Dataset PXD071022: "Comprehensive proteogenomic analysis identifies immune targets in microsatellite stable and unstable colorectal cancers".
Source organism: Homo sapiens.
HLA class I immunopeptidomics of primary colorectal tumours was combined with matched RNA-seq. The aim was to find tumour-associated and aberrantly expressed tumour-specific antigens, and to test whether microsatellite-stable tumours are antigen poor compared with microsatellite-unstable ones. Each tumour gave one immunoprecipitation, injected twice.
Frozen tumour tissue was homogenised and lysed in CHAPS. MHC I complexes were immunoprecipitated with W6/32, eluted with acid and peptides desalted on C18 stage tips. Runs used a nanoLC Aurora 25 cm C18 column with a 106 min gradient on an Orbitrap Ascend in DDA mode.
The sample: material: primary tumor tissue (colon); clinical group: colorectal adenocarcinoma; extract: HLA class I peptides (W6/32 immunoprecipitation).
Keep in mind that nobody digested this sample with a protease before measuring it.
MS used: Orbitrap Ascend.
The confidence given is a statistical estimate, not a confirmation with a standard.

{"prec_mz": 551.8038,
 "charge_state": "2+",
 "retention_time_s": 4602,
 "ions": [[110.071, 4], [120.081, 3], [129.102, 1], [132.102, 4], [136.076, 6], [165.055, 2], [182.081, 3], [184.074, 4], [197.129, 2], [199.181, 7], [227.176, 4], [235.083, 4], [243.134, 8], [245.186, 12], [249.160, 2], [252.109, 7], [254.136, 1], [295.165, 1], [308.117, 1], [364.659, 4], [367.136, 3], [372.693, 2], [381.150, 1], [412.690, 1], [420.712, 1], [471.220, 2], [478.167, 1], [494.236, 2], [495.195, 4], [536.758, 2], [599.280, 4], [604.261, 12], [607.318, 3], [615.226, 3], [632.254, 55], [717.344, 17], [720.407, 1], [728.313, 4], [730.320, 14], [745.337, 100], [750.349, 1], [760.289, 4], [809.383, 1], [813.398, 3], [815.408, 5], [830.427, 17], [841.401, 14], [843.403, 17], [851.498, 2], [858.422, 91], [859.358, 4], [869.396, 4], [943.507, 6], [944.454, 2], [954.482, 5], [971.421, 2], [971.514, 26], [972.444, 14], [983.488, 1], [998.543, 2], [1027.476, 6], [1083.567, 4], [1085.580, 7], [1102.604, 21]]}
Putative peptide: NHDQHLLLL - 99%
Modified residues: none
Chemical formula: C49H79N15O14
Mass error: -0.0 ppm
Backbone bonds with an ion: 7 of 8
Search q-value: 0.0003
Protein: PHD finger protein 14 (PHF14, O94880)
Protein positions: 734-742
Species: Homo sapiens
Order not shown by the fragments: N1-H2
Annotation: 132.10 = y1 +L, 245.19 = y2 +L, 851.50 = y7, 252.11 = b2 +NH, 367.14 = b3 +D, 495.20 = b4 +Q, 632.25 = b5 +H, 745.34 = b6 +L, 858.42 = b7 +L, 971.51 = b8 +L, 227.18 = y2-H2O, 235.08 = b2-NH3, 478.17 = b4-NH3, 615.23 = b5-NH3, 308.12 = b5-NH3^2, 728.31 = b6-NH3, 364.66 = b6-NH3^2, 841.40 = b7-NH3, 420.71 = b7-H2O^2, 954.48 = b8-NH3, 604.26 = a5, 717.34 = a6, 830.43 = a7, 943.51 = a8, 1102.60 = prec, 381.15 = internal HDQ, 494.24 = internal DQHL, 110.07 = imm. H
Apparently also in the isolation window: RPSEEMLEL, 2+, precursor 552.27. Ions: 599.28 = b5, 730.32 = b6, 843.40 = b7, 972.44 = b8